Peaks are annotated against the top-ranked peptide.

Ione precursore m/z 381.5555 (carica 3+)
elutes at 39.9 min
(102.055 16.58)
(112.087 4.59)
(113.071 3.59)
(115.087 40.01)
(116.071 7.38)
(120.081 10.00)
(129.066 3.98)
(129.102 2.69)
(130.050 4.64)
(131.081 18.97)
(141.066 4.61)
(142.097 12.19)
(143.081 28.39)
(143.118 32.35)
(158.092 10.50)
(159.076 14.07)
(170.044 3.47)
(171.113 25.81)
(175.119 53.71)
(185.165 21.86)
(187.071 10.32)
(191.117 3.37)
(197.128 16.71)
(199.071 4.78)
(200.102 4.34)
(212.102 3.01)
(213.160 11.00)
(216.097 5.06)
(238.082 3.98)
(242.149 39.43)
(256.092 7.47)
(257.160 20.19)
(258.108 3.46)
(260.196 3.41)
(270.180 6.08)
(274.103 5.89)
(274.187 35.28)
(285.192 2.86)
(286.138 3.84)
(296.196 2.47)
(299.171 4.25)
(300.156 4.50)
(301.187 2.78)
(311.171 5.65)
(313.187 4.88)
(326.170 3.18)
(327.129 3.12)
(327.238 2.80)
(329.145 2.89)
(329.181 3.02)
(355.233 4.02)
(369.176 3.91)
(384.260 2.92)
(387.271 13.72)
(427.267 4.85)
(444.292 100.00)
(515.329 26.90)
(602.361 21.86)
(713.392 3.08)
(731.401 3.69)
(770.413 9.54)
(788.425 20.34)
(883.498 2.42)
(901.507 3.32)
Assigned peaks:
immonium E 102.055
immonium R-NH3 112.087
a2 115.087
int AG 129.066
int SA-CO 131.081
int SA-H2O 141.066
b2 143.081
int AV-CO 143.118
y1-NH3 158.092
int SA 159.076
int AV 171.113
y1 175.119
int VL-CO 185.165
int GE 187.071
int VL 213.160
int SAG 216.097
b3 242.149
int GES-H2O 256.092
y2-NH3 257.160
int VLG 270.180
int GES 274.103
y2 274.187
int LGE 300.156
a4 327.238
int SAGL 329.181
b4 355.233
y3 387.271
y4-NH3 427.267
y4 444.292
y5 515.329
y6 602.361
y7-H2O 713.392
y7 731.401
y8-H2O 770.413
y8 788.425
y9-H2O 883.498
y9 901.507
Top candidate: AAVLGESAGLVR (prob. 99%)
Formula: C49H87N15O16
Error: -0.7 ppm
Share of listed intensity explained: 83%
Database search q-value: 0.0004
Protein: Inter-alpha-trypsin inhibitor heavy chain H1 (Itih1, Q61702)
Protein's organism: Mus musculus

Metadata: Sample species: Mus musculus. The protease used was trypsin. Data were collected on Q Exactive.